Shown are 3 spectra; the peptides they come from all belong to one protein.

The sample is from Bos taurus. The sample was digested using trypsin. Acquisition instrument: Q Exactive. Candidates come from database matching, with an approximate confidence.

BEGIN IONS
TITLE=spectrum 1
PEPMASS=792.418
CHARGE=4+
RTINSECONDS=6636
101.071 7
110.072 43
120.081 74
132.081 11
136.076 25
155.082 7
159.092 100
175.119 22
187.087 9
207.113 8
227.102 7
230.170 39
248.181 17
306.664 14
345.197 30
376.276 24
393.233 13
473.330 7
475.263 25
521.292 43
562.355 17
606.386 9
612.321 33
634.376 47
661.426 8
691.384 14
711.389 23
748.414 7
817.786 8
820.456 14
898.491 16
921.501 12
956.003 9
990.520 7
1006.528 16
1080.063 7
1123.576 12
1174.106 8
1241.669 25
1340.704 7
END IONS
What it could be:
1. [+229.1629]-YQIWTSFTDWLRPGFQTVVHSVNR, secure
Peaks accounted for:
101.07  imm(Q)
110.07  imm(H)
120.08  imm(F)
136.08  imm(Y)
155.08  internal PG
159.09  imm(W)
175.12  y1
230.17  tag ion
306.66  y5 2+
393.23  b1
475.26  y4
521.29  b2
606.39  a3
612.32  y5
634.38  b3
711.39  y6
820.46  b4
898.49  y15 2+
921.50  b5
956.00  y16 2+
990.52  b6-H2O
1006.53  y17 2+
1080.06  y18 2+
1123.58  y19 2+
1174.11  y20 2+
1340.70  y12

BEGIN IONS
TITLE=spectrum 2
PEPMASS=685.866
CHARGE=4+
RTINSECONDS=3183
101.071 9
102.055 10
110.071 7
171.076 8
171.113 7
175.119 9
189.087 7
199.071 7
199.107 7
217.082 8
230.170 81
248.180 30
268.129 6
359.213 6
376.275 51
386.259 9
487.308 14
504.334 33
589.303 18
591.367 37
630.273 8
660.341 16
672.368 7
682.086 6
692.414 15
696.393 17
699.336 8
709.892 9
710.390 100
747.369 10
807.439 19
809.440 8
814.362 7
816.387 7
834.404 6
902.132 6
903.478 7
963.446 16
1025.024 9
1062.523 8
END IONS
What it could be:
1. [+229.1629]-ETEASSEVK[+229.1629]PTSTQDTSQK[+229.1629], secure
Peaks accounted for:
101.07  imm(Q)
102.06  imm(E)
171.08  internal TS-H2O
171.11  internal PT-CO
189.09  internal TS
199.07  internal SE-H2O
199.11  internal PT
217.08  internal SE
230.17  tag ion
359.21  b1
376.28  y1
487.31  y2-NH3
504.33  y2
589.30  b3
591.37  y3
630.27  internal PTSTQD
660.34  b4
692.41  y4
710.39  b9 2+
747.37  b5
807.44  y5
809.44  b11 2+
816.39  b6-H2O
834.40  b6
903.48  b13 2+
963.45  b7
1025.02  b15 2+
1062.52  b8

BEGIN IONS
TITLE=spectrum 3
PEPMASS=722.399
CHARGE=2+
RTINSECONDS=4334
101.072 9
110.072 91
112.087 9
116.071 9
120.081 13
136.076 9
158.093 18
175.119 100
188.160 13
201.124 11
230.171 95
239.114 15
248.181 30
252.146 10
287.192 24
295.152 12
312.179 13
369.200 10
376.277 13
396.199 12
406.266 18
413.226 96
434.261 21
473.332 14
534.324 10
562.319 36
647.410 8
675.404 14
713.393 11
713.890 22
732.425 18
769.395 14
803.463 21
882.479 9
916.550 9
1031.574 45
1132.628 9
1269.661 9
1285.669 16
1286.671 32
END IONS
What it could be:
1. [+229.1629]-GFQLGALDTHR, secure
Peaks accounted for:
101.07  imm(Q)
110.07  imm(H)
112.09  imm(R-NH3)
120.08  imm(F)
158.09  y1-NH3
175.12  y1
230.17  tag ion
239.11  internal TH
287.19  b1
295.15  y2-NH3
312.18  y2
396.20  y3-NH3
406.27  a2
413.23  y3
434.26  b2
534.32  a3
562.32  b3
647.41  a4
675.40  b4
713.39  precursor-H2O 2+
713.89  precursor-NH3 2+
732.43  b5
769.40  y7
803.46  b6
882.48  y8
916.55  b7
1031.57  b8
1132.63  b9

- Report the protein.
  Complement factor I (CFI, A0A3Q1MIF4).

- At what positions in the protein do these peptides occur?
  ETEASSEVKPTSTQDTSQK (47-65), GFQLGALDTHR (197-207), YQIWTSFTDWLRPGFQTVVHSVNR (426-449).

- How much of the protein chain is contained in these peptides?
  They cover 54 of 618 residues (9%).